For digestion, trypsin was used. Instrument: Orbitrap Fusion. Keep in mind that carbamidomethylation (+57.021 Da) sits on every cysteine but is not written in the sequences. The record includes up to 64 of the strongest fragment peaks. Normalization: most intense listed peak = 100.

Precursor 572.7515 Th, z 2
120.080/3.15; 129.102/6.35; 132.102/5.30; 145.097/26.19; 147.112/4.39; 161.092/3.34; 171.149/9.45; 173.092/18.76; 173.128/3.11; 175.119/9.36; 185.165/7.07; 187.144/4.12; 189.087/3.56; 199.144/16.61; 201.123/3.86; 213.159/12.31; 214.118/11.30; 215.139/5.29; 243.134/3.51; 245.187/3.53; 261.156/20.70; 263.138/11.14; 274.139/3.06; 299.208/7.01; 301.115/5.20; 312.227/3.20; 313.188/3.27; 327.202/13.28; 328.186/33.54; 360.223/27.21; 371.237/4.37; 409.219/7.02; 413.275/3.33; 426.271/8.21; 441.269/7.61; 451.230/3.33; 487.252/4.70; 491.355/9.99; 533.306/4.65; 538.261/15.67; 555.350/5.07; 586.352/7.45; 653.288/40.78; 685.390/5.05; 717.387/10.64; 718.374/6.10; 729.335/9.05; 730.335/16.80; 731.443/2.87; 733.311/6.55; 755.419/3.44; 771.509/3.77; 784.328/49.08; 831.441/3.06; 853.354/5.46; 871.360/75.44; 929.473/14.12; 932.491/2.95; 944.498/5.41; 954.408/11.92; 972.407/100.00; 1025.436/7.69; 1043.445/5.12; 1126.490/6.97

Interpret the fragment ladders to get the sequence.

The precursor m/z of 572.7515 at charge 2+ translates to a neutral mass of 1143.488 Da.

y ladder as read from the C-terminus, with water plus a proton (19.018) as the base:
y1 175.119: +156.101 = R
y3 409.219: +234.100 = maybe A + Y, or F + S, or H + P; order not shown
y4 538.261: +129.042 = E
y5 653.288: +115.027 = D
y6 784.328: +131.040 = M
y7 871.360: +87.032 = S
y8 972.407: +101.047 = T
y9 1043.445: +71.038 = A
Step from the final y ion to the whole peptide (MH+): 101.05 = T

From a start of one proton (1.007), the b ions read from the N-terminal end:
b2 173.092: +172.085 = maybe A + T; order not shown
b3 274.139: +101.047 = T

Partial sequence: TATSMDE<gap 234.100>R.

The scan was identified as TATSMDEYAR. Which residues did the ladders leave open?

- YA: calculated 234.100, observed 234.100
Total: 1143.487 Da calculated, 1143.488 Da from the precursor.

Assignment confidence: near certain, 99%
Peak labels: y8+ 972.407; y7+ 871.360; y6+ 784.328; y5+ 653.288; a2+ 145.097; b2+ 173.092; y4+ 538.261; y1+ 175.119; y9-H2O+ 1025.436; y3+ 409.219; y7-H2O+ 853.354; y9+ 1043.445; int(TS) 189.087; int(TS-CO) 161.092; b3+ 274.139